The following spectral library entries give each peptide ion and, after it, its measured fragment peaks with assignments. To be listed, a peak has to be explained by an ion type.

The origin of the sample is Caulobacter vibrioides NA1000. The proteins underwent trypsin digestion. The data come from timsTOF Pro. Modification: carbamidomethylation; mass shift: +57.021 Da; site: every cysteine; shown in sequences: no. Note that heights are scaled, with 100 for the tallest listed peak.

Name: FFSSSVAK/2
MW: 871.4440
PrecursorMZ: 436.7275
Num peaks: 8
267.150 8 a2
295.144 6 b2
317.217 9 y3
361.169 15 SSSV internal
404.243 4 y4
491.283 19 y5
578.314 100 y6
725.382 52 y7
Confidence in the match: 99%

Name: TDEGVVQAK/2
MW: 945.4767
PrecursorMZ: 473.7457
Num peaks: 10
217.083 19 b2
329.180 48 y3-17
346.209 19 y3
445.278 48 y4
465.238 12 parent-17^2+
527.320 9 y5-17
544.345 23 y5
601.368 90 y6
730.407 100 y7
845.433 63 y8
Confidence in the match: 99%

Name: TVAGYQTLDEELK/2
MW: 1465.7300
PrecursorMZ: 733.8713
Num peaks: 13
474.237 18 b5-18
518.282 35 y4
561.269 28 y9-17^2+
569.791 21 y9^2+
633.816 100 y11^2+
728.387 16 y6-18
746.391 16 y6
847.441 36 y7
975.507 58 y8
1120.556 12 y9-18
1195.586 22 y10
1207.555 10 b11
1266.629 48 y11
Confidence in the match: 99%